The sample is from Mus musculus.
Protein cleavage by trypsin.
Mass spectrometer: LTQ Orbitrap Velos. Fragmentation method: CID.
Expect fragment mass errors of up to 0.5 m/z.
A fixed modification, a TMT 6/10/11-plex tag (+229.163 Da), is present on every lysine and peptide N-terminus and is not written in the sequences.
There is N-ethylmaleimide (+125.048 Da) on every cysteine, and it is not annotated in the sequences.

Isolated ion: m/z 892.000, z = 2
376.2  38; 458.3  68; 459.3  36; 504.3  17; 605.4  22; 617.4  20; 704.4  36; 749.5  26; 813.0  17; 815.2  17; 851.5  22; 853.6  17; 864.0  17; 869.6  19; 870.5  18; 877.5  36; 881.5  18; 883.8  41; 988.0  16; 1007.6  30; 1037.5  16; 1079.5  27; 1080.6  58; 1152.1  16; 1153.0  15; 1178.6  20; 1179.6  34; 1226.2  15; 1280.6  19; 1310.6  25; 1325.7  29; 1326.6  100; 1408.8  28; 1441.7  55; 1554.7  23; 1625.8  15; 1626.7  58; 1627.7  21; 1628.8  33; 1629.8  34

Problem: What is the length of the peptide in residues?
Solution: 10 residues.

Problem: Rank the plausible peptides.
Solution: LDFVCSFLQK 99%

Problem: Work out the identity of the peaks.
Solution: y(1) at 376.2, b(2) at 458.3, y(2) at 504.3, b(3) at 605.4, y(3) at 617.4, b(4) at 704.4, y(5) at 851.5, y(6) at 1079.5, y(7) at 1178.6, y(8) at 1325.7

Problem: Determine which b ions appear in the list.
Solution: b2, b3 and b4.

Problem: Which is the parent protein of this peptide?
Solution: Nuclear mitotic apparatus protein 1 (Numa1, E9Q7G0), residues 61 to 70.

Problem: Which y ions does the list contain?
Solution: y1, y2, y3, y5, y6, y7 and y8.

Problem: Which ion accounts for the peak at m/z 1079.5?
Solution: What appears at m/z 1079.5 is y(6), namely the last 6 residues (CSFLQK), charge 1+.